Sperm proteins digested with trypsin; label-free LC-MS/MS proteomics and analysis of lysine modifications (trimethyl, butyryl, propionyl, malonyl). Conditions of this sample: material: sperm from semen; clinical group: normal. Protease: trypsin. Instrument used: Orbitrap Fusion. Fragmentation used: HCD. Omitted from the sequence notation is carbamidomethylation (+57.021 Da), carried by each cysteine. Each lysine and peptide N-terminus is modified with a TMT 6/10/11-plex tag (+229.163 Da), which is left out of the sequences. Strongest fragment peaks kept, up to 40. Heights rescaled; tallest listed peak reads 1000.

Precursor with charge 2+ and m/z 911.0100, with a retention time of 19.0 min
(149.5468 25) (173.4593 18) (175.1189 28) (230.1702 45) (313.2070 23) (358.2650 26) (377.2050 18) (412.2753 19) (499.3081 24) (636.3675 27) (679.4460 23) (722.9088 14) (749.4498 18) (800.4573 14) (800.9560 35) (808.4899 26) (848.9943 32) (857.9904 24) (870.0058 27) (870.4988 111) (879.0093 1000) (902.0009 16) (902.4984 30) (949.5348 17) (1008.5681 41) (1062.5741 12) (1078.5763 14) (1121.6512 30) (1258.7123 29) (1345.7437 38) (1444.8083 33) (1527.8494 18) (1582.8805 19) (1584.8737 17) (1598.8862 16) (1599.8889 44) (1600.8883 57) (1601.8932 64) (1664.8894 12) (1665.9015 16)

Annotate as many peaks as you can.
precursor-CH4SO++ = 879.0093 | cleaved tag = 230.1702 | y6 = 1008.5681 | y9 = 1345.7437 | y10 = 1444.8083 | precursor-NH3++ = 902.4984 | y7 = 1121.6512 | y8 = 1258.7123 | y1 = 175.1189 | b4-CH4SO = 636.3675 | y4 = 808.4899 | b3-CH4SO = 499.3081 | y3 = 679.4460 | b2-CH4SO = 412.2753 | b5-CH4SO = 749.4498 | b1 = 377.2050 | b7-CH4SO = 949.5348 | precursor-H2O++ = 902.0009 | y10++ = 722.9088 | b8-CH4SO = 1078.5763

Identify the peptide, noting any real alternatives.
M(ox)VSHLAEEFKR
Est. probability: 0.99

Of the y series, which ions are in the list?
y1, y3, y4, y6, y7, y8, y9 and y10.